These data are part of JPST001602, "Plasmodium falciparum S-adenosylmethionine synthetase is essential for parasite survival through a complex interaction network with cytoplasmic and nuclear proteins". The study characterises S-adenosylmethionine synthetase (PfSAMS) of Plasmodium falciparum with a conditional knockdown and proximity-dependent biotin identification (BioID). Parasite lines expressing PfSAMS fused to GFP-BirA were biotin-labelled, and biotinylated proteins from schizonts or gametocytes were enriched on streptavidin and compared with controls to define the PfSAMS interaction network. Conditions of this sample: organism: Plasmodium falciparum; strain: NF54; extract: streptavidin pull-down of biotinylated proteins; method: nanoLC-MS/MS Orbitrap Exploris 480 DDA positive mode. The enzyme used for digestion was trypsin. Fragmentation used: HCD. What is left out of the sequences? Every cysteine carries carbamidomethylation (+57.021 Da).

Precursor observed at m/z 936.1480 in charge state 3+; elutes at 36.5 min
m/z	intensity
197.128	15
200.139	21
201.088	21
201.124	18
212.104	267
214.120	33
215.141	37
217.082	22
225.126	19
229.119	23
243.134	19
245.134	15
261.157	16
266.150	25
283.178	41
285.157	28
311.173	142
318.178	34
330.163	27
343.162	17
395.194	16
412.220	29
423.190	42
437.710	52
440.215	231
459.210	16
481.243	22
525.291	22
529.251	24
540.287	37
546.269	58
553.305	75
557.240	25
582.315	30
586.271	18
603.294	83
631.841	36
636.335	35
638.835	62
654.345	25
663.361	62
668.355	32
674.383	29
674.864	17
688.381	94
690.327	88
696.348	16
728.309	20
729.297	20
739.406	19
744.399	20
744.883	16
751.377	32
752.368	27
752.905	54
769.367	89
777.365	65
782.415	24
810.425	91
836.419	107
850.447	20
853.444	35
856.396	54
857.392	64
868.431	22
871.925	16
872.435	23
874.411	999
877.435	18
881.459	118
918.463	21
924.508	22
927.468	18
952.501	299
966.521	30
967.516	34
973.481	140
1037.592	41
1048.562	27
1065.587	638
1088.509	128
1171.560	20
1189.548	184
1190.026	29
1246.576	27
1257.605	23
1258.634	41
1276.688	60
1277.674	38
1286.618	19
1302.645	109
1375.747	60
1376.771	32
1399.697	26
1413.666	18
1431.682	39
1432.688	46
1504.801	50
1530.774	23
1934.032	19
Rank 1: VNALQHFAALPNVELTDVPSSGPMGNK
Match probability: 99%
Precursor error: +3.6 ppm
Intensity explained: 77%
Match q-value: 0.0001
Observed mass: 2805.422 Da
Fragment matches: 261.157 y2, 318.178 y3, 546.269 y5, 603.294 y6, 690.327 y7, 777.365 y8, 874.411 y9, 437.710 y9++, 973.481 y10, 1088.509 y11, 1189.548 y12, 1302.645 y13, 1431.682 y14, 1530.774 y15, 214.120 b2, 285.157 b3, 663.361 b6, 810.425 b7, 881.459 b8, 952.501 b9, 1065.587 b10, 1276.688 b12, 638.835 b12++, 1375.747 b13, 688.381 b13++, 1504.801 b14, 752.905 b14++, 529.251 y5-NH3, 586.271 y6-NH3, 856.396 y9-H2O, 857.392 y9-NH3, 1171.560 y12-H2O, 1413.666 y14-H2O, 1048.562 b10-NH3, 744.399 b14-NH3++, 924.508 a9, 1037.592 a10, 197.128 VP internal, 201.124 VE-CO internal, 212.104 PN internal, 215.141 LT internal, 217.082 TD internal, 225.126 EL-H2O internal, 229.119 VE internal, 243.134 EL internal, 311.173 PNV internal, 343.162 NVE internal, 440.215 PNVE internal, 459.210 ELTD internal, 557.240 PSSGPM internal, 654.345 PNVELT internal, 1432.688 y14 isotope